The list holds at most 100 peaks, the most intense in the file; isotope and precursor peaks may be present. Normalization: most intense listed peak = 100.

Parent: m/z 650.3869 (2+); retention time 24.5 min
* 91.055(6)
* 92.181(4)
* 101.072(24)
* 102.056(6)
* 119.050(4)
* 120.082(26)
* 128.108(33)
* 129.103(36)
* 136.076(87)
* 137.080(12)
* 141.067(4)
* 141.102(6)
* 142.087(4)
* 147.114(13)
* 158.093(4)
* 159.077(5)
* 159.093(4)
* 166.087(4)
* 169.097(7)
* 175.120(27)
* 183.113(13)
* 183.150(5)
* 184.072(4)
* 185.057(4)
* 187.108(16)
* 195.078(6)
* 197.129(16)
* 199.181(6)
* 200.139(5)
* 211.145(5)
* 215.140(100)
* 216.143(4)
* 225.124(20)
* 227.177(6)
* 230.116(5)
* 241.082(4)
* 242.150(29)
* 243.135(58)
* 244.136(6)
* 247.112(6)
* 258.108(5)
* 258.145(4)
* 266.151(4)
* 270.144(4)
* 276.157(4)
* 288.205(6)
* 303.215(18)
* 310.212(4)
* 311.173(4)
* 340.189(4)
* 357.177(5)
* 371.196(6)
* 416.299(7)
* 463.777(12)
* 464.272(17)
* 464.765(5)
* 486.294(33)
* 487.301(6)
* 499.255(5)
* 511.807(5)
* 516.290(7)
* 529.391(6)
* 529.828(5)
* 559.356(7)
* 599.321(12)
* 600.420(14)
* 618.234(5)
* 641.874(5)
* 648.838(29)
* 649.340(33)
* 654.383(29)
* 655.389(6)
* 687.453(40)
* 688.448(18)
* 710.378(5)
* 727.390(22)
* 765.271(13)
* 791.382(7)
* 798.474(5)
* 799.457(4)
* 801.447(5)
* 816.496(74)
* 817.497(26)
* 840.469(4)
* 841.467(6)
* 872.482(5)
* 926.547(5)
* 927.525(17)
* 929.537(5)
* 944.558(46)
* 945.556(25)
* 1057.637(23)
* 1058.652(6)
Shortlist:
1. ELLQESALIRK: 0.99
Modifications: none | Precursor error: +2.6 ppm | Explained intensity: 51% | Bonds covered: 8 of 10 | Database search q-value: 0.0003 | Protein's organism: Homo sapiens | Measured neutral mass: 1298.759 Da | Order not fixed by the main ion series: E1-L2, A7-L8
Marked peaks: {"215.140": "a2", "816.496": "y7", "243.135": "b2", "944.558": "y8", "687.453": "y6", "129.103": "y1-H2O", "242.150": "int. LQ", "817.497": "y7 13C", "945.556": "y8 13C", "101.072": "imm Q", "1057.637": "y9", "225.124": "b2-H2O", "303.215": "y2", "464.272": "y8-NH3++", "927.525": "y8-NH3", "600.420": "y5", "147.114": "y1", "463.777": "y8-H2O++", "416.299": "y3", "102.056": "a1", "227.177": "int. LL", "244.136": "b2 13C", "199.181": "int. LL-CO", "371.196": "int. LQE", "230.116": "int. QE-CO", "926.547": "y8-H2O", "641.874": "precursor-NH3++", "159.077": "int. SA", "258.108": "int. QE", "216.143": "a2 13C", "141.067": "int. SA-H2O"}

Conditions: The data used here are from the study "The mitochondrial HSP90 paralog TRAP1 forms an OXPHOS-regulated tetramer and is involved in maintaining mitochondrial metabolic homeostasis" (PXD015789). Species sampled: Homo sapiens. Sample details: strain: HEK293T; material: mitochondrial lysate pull-down; treatment: bait: TRAP1 E115A/R402A (low ATPase). The digestion used trypsin. The spectra come from Q Exactive, and fragmentation was by HCD.